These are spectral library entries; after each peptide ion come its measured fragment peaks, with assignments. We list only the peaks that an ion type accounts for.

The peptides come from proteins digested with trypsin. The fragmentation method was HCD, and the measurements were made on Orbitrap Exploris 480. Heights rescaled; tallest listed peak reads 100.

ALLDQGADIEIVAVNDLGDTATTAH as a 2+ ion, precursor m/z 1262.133
156.077	22	y1
157.134	11	a2
185.128	17	b2
201.123	8	internal LD-28
227.114	9	y2
229.119	10	internal LD
298.213	11	b3
328.161	12	y3
357.177	12	internal LDQ
372.151	12	internal DQGA
413.240	16	b4
429.209	21	y4
500.246	12	y5
541.298	14	b5
598.315	8	b6
601.296	25	y6
652.329	8	b7-17
669.356	14	b7
716.317	8	y7
766.373	14	b8-18
773.342	40	y8
784.383	43	b8
869.475	8	a9
879.459	12	b9-18
886.427	26	y9
897.467	28	b9
1001.452	19	y10
1008.498	10	b10-18
1026.511	37	b10
1098.477	8	y11-17
1115.495	75	y11
1139.598	16	b11
1214.565	48	y12
1238.664	13	b12
1285.602	100	y13
1309.700	9	b13
1366.662	11	y14-18
1384.671	66	y14
1497.755	31	y15
1626.798	31	y16
Confidence in the match: 0.99